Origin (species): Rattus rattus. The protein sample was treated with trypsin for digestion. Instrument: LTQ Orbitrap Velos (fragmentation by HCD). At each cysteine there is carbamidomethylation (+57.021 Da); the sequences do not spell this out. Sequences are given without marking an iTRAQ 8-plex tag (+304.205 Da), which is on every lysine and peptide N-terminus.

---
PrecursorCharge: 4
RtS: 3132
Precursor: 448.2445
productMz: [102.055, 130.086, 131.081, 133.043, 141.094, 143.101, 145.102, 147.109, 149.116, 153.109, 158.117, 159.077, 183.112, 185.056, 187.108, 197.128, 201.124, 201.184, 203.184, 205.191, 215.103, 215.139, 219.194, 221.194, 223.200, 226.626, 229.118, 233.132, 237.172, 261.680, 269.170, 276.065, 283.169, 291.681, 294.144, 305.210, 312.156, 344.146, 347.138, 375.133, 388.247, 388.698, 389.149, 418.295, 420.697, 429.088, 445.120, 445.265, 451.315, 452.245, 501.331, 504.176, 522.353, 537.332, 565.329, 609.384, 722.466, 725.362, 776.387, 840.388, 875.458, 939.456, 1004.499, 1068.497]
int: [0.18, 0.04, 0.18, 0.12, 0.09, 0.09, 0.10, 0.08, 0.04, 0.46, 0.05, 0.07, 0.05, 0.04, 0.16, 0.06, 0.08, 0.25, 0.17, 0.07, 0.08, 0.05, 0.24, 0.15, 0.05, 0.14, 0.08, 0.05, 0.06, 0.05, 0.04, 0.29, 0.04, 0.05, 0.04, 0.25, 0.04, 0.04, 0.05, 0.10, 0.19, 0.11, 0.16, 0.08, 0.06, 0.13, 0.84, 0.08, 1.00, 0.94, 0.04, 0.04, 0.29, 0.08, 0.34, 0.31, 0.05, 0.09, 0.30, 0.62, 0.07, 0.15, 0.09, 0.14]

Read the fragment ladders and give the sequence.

The neutral mass is 1788.949 Da for the 4+ precursor at m/z 448.2445.

y series, C-terminal end first, starting from the mass of water plus a proton (19.018):
y1 451.315: +432.297 = K(+304.21)
y2 522.353: +71.038 = A
y3 609.384: +87.031 = S
y4 722.466: +113.082 = L/I
Remainder from the last y ion to MH+: 1067.49 = a gap of unknown composition

b ions, from the N-terminus, starting at a proton (1.007):
b1 452.245: +451.238 = M(+15.99) with the terminal +304.21
b2 565.329: +113.084 = L/I
b3 725.362: +160.033 = C(+57.02)
b4 840.388: +115.026 = D
b5 939.456: +99.068 = V
b6 1068.497: +129.041 = E

Match: M(+15.99)ICDVEISAK, calculated mass 1788.958 Da. The steps do not tell L from I, so the letters chosen there are not shown by the ladders.

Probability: 0.99
Explained peaks: 102.055 imm. E; 133.043 imm. C(cam); 261.680 y2++; 305.210 intact tag; 344.146 int. DVE; 375.133 int. CDV; 389.149 int. ICD; 451.315 y1; 452.245 b1; 501.331 b2-CH4SO; 504.176 int. CDVE; 522.353 y2; 537.332 a2; 565.329 b2; 609.384 y3; 722.466 y4; 725.362 b3; 776.387 b4-CH4SO; 840.388 b4; 875.458 b5-CH4SO; 939.456 b5; 1004.499 b6-CH4SO; 1068.497 b6